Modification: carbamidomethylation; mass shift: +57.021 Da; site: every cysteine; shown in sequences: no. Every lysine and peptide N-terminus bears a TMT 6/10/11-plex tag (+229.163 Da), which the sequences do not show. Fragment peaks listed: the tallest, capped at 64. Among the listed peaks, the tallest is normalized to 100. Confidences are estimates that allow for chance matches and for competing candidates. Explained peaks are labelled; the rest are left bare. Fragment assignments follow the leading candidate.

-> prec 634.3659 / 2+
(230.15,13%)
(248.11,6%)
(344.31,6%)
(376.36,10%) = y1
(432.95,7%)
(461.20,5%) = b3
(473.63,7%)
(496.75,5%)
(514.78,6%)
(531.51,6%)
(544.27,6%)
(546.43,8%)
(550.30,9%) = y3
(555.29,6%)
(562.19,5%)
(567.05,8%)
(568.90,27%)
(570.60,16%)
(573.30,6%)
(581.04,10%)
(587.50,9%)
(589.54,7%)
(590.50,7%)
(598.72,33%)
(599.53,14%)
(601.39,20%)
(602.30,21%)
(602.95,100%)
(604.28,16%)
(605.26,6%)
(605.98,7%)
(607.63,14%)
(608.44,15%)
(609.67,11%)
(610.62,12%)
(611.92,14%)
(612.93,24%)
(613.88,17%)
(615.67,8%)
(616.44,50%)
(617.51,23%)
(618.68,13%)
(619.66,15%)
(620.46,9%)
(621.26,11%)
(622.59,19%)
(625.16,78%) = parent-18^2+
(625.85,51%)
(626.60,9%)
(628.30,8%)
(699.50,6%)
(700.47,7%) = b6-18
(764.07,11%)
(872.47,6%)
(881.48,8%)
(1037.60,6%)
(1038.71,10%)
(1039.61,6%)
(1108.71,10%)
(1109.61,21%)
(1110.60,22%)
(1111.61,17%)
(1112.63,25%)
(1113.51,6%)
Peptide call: GSSGSLSSK - 90%
Modifications: only the fixed ones | Calculated mass: 1266.7185 Da | Share of listed intensity explained: 11% | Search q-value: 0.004 | Source protein: Terminal uridylyltransferase 7 (TUT7, Q5VYS8) | Location: 1471-1479

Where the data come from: In terms of species, the sample is from Homo sapiens. The study used BioID2 proximity labeling in intact cells to find proteins that selectively interact with the GTP-bound (active) form of Gαi1. Biotinylated proteins from cells expressing BioID2-tagged Gαi1 constructs, including a constitutively active mutant, were compared by TMT 10-plex quantitative proteomics. All conditions are multiplexed in one pooled, fractionated sample. Peptides were generated by digestion with trypsin. The measurements used Orbitrap Fusion as the mass spectrometer and CID for fragmentation. Fragment m/z values are accurate only to about 0.5.